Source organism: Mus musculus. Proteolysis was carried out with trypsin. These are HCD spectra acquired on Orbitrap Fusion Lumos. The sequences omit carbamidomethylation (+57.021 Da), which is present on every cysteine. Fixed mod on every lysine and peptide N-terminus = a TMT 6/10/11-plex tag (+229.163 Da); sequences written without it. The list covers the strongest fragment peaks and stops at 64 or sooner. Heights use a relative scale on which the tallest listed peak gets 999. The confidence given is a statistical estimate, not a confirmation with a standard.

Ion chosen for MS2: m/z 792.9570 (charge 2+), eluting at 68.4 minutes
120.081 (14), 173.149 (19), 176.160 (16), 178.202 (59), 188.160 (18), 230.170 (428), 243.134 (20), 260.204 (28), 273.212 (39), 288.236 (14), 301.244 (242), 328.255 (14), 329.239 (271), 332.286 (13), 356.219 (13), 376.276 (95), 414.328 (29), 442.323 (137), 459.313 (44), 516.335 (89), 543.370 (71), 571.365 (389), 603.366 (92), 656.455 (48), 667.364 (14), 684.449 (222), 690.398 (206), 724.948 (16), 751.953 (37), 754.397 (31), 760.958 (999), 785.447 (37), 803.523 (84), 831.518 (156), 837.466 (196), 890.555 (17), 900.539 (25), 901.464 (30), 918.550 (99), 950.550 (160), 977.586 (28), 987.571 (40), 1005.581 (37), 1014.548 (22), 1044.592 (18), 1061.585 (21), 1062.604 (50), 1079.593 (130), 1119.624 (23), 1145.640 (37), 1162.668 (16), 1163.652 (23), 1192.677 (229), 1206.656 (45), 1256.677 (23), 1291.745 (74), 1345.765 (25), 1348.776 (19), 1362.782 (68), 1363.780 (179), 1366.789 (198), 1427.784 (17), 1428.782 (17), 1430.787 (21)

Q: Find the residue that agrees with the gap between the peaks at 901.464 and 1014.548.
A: The spacing comes out at 113.084. That corresponds to leucine or isoleucine (L/I), residue mass 113.084.

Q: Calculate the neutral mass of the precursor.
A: 1583.899 Da, from (m/z − 1.00728) × 2.

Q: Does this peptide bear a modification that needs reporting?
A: The answer is yes: oxidation on M9.

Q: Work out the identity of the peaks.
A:
376.276: y1
667.364: y4
754.397: y5
901.464: y6
1014.548: y7
1256.677: y9
329.239: b1
442.323: b2
571.365: b3
684.449: b4
831.518: b5
918.550: b6
1005.581: b7
1062.604: b8
459.313: y2-CH4SO
516.335: y3-CH4SO
603.366: y4-CH4SO
690.398: y5-CH4SO
837.466: y6-CH4SO
950.550: y7-CH4SO
1079.593: y8-CH4SO
1192.677: y9-CH4SO
900.539: b6-H2O
987.571: b7-H2O
1044.592: b8-H2O
1145.640: b9-CH4SO
301.244: a1
414.328: a2
543.370: a3
656.455: a4
803.523: a5
890.555: a6
977.586: a7
760.958: p-CH4SO²⁺
356.219: internal LEL
120.081: Imm-F
230.170: tag ion

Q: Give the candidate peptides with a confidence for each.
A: VLELFSSGM(ox)K
Probability: 0.99
Other contenders: none

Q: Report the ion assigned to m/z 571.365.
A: At m/z 571.365 the ion is b3, which denotes the first 3 residues (VLE), charge 1+.

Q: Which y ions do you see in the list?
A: y1, y4, y5, y6, y7 and y9.

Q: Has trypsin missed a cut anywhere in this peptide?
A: The peptide contains none.

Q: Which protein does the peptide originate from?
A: N-acetyltransferase family 8 member 2 (Nat8f2, Q8CHQ9), residues 17 to 26.